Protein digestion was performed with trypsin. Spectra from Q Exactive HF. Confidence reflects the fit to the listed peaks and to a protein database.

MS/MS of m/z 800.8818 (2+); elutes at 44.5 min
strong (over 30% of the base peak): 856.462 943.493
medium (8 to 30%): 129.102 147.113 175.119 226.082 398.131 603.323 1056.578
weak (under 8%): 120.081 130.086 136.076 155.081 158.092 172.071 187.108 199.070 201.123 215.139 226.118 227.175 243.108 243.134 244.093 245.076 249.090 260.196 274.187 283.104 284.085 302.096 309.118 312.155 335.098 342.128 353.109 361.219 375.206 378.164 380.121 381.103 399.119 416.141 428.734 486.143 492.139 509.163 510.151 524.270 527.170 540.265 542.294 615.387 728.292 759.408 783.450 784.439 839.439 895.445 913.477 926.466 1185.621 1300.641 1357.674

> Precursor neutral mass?
1599.749 Da, found by subtracting 1.00728 from the m/z and multiplying the difference by 2.

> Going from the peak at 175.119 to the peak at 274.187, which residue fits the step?
Gap: 99.068 | Match: valine (V) | Residue mass: 99.068

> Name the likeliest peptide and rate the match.
1) ENGDELSPGVNQSVR, 99%

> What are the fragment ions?
175.119: y1 +R; 274.187: y2 +V; 361.219: y3 +S; 603.323: y5 +NQ; 759.408: y7 +GV; 856.462: y8 +P; 428.734: y8++; 943.493: y9 +S; 1056.578: y10 +L; 1185.621: y11 +E; 1300.641: y12 +D; 1357.674: y13 +G; 244.093: b2 +EN; 416.141: b4 +GD; 158.092: y1-NH3; 839.439: y8-NH3; 926.466: y9-NH3; 226.082: b2-H2O; 283.104: b3-H2O; 284.085: b3-NH3; 398.131: b4-H2O; 527.170: b5-H2O; 155.081: int PG; 172.071: int NG; 187.108: int SV; 201.123: int LS; 215.139: int EL-CO; 243.108: int NQ; 243.134: int EL; 245.076: int DE; 302.096: int GDE

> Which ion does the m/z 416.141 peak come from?
m/z 416.141 is assigned as b4, that is, the first 4 residues (ENGD), charge 1+.

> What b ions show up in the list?
b2 and b4.

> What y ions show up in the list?
y1, y2, y3, y5, y7, y8, y9, y10, y11, y12 and y13.